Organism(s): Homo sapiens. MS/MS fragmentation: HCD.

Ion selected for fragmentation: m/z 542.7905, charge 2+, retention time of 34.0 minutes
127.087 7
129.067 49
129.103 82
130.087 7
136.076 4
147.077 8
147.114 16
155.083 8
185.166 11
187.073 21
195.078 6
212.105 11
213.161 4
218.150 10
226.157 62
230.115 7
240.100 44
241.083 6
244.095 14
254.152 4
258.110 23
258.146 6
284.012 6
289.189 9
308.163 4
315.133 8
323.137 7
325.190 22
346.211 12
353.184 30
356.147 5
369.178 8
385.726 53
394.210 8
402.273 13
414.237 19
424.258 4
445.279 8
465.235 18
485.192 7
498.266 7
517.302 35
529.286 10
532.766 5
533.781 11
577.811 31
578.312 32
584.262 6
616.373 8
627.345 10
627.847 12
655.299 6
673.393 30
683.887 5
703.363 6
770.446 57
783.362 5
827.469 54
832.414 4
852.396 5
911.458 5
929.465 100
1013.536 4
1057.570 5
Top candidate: AGEGPGVDLAAK
Conf.: 0.99
Modified residues: none
Chemical formula: C46H77N13O17
Monoisotopic mass: 1083.5560 Da
Mass error: +9.6 ppm
Share of listed intensity explained: 56%
Bond coverage: 11 of 11
Neutral mass: 1083.566 Da
Peak assignments: internal GP-CO = 127.087 | b2 = 129.067 | y1-H2O = 129.103 | y1-NH3 = 130.087 | y1 = 147.114 | internal GP = 155.083 | internal GE = 187.073 | internal GPG = 212.105 | y2 = 218.150 | a3 = 230.115 | b3-H2O = 240.100 | internal GEG = 244.095 | internal PGV = 254.152 | b3 = 258.110 | y3 = 289.189 | b4 = 315.133 | internal PGVD = 369.178 | y8^2 = 385.726 | y4 = 402.273 | y9^2 = 414.237 | y11-H2O^2 = 498.266 | y5 = 517.302 | prec-H2O^2 = 533.781 | y6 = 616.373 | y7 = 673.393 | y8 = 770.446 | y9 = 827.469 | y11 = 1013.536